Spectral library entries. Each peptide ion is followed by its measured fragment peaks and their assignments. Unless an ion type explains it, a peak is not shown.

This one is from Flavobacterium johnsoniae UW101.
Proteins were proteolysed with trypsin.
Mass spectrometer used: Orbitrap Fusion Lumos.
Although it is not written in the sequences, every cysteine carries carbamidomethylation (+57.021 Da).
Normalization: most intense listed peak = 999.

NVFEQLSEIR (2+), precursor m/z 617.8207
120.080 129 imm. F
158.092 17 y1-NH3+
175.118 93 y1+
186.123 905 a2+
214.117 239 b2+
240.098 21 int(EQ-H2O)
247.142 22 int(VF)
249.122 60 int(FE-CO)
258.108 29 int(EQ)
271.175 30 y2-NH3+
277.117 67 int(FE)
288.202 205 y2+
361.185 98 b3+
364.207 38 y6-H2O++
405.174 66 int(FEQ)
417.243 34 y3+
504.275 193 y4+
727.403 42 y6-H2O+
728.392 73 y6-NH3+
745.415 302 y6+
856.447 55 y7-H2O+
874.457 366 y7+
1003.513 32 y8-H2O+
1004.510 33 y8-H2O+ isotope
1021.524 999 y8+
Assignment confidence: confident